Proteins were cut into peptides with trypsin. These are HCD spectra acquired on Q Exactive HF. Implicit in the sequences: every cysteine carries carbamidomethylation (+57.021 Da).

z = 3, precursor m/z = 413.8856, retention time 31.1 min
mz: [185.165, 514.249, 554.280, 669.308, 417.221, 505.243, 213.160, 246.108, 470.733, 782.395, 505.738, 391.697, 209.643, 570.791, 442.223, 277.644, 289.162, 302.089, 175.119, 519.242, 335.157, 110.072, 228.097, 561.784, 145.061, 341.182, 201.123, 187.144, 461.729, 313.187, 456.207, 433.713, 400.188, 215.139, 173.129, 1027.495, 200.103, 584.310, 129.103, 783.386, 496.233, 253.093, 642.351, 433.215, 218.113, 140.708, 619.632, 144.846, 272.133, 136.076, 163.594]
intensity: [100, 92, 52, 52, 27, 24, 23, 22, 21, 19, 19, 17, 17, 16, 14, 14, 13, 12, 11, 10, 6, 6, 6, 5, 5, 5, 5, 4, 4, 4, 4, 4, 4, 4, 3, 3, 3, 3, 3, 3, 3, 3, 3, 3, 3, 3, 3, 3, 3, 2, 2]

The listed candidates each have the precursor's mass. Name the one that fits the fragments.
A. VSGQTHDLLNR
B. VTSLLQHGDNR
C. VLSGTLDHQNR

C: VLSGTLDHQNR.

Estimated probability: 0.99
Interpreted peaks: 110.072 imm H; 145.061 internal-SG; 173.129 internal-LS-CO; 175.119 y1; 185.165 a2; 187.144 internal-TL-CO; 201.123 internal-LS; 213.160 b2; 215.139 internal-TL; 228.097 internal-SGT-H2O; 246.108 internal-SGT; 253.093 internal-DH; 272.133 y2-NH3; 277.644 y4++; 289.162 y2; 335.157 y5++; 391.697 y6++; 417.221 y3; 433.215 y7-H2O++; 433.713 y7-NH3++; 442.223 y7++; 461.729 y8-H2O++; 470.733 y8++; 505.243 y9-H2O++; 505.738 y9-NH3++; 514.249 y9++; 554.280 y4; 561.784 y10-H2O++; 570.791 y10++; 669.308 y5; 782.395 y6; 1027.495 y9